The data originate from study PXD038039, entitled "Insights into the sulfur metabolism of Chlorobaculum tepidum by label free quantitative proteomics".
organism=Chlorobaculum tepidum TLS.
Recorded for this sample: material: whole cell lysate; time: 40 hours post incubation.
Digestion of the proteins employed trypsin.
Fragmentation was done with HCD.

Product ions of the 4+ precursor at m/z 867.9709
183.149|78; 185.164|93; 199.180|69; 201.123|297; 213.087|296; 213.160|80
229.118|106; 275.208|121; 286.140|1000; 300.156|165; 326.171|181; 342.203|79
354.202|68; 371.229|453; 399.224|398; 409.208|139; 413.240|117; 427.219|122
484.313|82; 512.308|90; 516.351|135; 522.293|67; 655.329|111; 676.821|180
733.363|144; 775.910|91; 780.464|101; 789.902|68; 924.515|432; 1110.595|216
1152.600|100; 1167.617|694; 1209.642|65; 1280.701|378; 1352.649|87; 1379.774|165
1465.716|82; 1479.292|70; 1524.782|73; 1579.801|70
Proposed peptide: VADIIPDLTIDNGPEKGDLLVLGWGSTYGAIKK (confidence 0.90)
PTMs: none | Theoretical neutral mass: 3467.8552 Da | Bonds covered: 12 of 32 | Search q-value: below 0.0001 | Source protein: Alpha oxoglutarate ferredoxin oxidoreductase, alpha subunit (CT0163, Q8KG07) | Location: 509-541 | Organism: Chlorobaculum tepidum | Precursor neutral mass: 3467.854 Da
Matched peaks: int. LV-CO 185.164 | int. DI-CO 201.123 | int. PD 213.087 | int. LV 213.160 | int. DI 229.118 | y2 275.208 | b3 286.140 | int. ADI 300.156 | int. IPD 326.171 | int. DII 342.203 | a4 371.229 | b4 399.224 | int. ADII 413.240 | int. PDLT 427.219 | a5 484.313 | b5 512.308 | y5 516.351 | int. PDLTID 655.329 | y7 780.464 | y9 924.515 | y10 1110.595 | y11 1167.617 | y23++ 1209.642 | y12 1280.701 | y13 1379.774 | y28++ 1479.292